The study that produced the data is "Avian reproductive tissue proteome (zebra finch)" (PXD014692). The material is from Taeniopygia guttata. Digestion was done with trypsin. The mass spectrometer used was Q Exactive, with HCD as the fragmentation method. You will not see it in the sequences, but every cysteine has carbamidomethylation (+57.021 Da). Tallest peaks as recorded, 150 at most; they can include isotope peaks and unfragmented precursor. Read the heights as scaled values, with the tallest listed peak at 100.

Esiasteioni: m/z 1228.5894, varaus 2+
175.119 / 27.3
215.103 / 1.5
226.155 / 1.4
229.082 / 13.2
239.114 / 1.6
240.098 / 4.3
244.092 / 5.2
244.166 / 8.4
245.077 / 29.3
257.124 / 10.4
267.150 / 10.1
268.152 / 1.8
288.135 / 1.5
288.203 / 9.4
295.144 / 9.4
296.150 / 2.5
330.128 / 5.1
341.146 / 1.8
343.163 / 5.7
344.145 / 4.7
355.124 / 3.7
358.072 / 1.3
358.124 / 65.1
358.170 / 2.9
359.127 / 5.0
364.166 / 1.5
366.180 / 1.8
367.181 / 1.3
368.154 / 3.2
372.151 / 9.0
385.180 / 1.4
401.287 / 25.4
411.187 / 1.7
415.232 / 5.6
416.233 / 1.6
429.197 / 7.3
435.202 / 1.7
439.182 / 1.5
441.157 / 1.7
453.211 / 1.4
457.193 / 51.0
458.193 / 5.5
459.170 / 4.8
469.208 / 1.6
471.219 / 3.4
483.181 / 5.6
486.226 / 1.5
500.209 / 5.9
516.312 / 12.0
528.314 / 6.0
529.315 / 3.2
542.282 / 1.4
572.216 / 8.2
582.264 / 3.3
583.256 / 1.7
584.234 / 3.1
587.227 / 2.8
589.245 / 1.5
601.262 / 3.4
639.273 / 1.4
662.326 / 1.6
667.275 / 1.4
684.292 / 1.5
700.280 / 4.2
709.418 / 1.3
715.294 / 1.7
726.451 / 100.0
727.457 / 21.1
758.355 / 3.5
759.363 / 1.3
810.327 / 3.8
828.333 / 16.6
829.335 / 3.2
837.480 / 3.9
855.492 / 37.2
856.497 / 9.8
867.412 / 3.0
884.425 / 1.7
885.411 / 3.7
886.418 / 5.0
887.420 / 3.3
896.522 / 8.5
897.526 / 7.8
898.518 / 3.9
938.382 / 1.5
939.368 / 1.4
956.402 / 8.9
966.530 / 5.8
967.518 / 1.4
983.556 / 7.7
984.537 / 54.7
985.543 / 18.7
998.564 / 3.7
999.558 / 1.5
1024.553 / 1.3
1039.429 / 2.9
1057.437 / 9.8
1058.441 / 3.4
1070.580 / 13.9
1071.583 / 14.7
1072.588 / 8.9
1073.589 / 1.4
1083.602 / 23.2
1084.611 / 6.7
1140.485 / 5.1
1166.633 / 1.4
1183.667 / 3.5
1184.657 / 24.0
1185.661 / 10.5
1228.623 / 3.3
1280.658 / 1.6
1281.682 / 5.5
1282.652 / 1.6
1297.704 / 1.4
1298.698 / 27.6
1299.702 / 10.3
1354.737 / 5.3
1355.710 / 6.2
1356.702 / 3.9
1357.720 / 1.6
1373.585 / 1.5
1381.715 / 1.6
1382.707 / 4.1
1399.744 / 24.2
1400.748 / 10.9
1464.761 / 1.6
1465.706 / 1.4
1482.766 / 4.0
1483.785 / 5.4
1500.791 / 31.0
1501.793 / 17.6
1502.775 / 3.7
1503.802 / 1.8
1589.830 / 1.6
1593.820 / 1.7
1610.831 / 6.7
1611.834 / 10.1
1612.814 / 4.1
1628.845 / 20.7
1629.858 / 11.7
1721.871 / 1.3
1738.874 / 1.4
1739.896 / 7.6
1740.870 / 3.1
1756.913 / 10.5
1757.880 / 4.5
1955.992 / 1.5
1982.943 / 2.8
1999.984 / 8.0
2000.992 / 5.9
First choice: [Acetyl]-ADEVDQQQTTNTVEEPLDLIR
P(correct): 99%
PTMs: acetylation on the N-terminus
Calculated monoisotopic mass: 2455.1714 Da
Share of listed intensity explained: 77%
Cleavages seen: 18 of 20
Protein match: U6 snRNA-associated Sm-like protein LSm3 (LSM3, B5FXE3)
Organism: Taeniopygia guttata
Observed mass: 2455.164 Da
Order not fixed by the main ion series: A1-D2, P16-L17
Interpreted peaks: 726.451 = y6 | 358.124 = b3 | 984.537 = y8 | 457.193 = b4 | 855.492 = y7 | 1500.791 = y13 | 245.077 = int DE | 1298.698 = y11 | 175.119 = y1 | 401.287 = y3 | 1399.744 = y12 | 1184.657 = y10 | 1083.602 = y9 | 727.457 = y6 M+1 | 1628.845 = y14 | 985.543 = y8 M+1 | 1501.793 = y13 M+1 | 828.333 = b7 | 229.082 = b2 | 516.312 = y4 | 1629.858 = y14 M+1 | 1400.748 = y12 M+1 | 1185.661 = y10 M+1 | 1756.913 = y15 | 257.124 = int QQ | 1299.702 = y11 M+1 | 1611.834 = y14-NH3 | 856.497 = y7 M+1 | 1057.437 = b9 | 288.203 = y2 | 372.151 = int DQQ | 956.402 = b8 | 572.216 = b5 | 1999.984 = y17 | 1739.896 = y15-NH3 | 429.197 = a4 | 1610.831 = y14-H2O | 1084.611 = y9 M+1 | 500.209 = int DQQQ | 2000.992 = y17 M+1 | 966.530 = y8-H2O | 343.163 = int VDQ | 1281.682 = y11-NH3 | 458.193 = b4 M+1 | 244.092 = int DQ | 1140.485 = b10-H2O | 330.128 = a3 | 359.127 = b3 M+1 | 459.170 = int DEVD | 344.145 = int DEV | 700.280 = b6 | 1382.707 = y12-NH3 | 1482.766 = y13-H2O | 837.480 = y7-H2O | 810.327 = b7-H2O | 1058.441 = b9 M+1 | 471.219 = int VDQQ | 829.335 = b7 M+1 | 1039.429 = b9-H2O | 358.170 = int QQT | 215.103 = int VD | 1373.585 = b12 | 439.182 = b4-H2O | 938.382 = b8-H2O | 385.180 = int QQQ | 1166.633 = y10-H2O | 967.518 = y8-NH3 | 939.368 = b8-NH3 | 709.418 = y6-NH3